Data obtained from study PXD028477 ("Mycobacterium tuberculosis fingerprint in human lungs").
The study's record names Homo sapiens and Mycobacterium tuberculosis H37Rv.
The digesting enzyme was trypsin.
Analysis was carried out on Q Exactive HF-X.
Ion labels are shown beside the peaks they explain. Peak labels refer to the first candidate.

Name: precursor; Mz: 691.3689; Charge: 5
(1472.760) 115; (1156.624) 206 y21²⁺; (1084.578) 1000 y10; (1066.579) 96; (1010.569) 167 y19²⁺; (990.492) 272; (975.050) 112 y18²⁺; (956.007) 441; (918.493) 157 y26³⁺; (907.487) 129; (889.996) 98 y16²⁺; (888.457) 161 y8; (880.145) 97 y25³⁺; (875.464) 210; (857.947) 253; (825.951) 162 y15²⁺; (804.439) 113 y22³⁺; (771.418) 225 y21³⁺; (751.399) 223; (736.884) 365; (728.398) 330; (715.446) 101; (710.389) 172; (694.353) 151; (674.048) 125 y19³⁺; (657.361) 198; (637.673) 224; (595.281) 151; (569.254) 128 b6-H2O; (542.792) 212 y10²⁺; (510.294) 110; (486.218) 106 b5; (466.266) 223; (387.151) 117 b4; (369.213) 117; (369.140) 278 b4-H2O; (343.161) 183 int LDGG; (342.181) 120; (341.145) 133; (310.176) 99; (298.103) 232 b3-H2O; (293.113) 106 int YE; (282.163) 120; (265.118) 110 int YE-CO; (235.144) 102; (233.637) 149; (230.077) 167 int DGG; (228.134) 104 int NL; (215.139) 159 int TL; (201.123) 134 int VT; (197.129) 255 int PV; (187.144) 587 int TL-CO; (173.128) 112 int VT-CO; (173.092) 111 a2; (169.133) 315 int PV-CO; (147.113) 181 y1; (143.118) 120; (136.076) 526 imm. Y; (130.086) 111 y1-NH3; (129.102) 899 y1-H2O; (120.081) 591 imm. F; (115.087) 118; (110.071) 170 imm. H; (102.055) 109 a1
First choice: EADAVTLDGGLVYEAGLKPNNLKPVVAEFHGTK
Confidence: 0.90
PTMs: none
Calculated monoisotopic mass: 3451.7987 Da
Precursor mass error: +2.7 ppm
Explained intensity: 64%
Protein match: Serotransferrin (TF, Q29443)
Protein positions: 74-106
Organism: Bos taurus
Observed mass: 3451.808 Da
Termini: one end was not made by the enzyme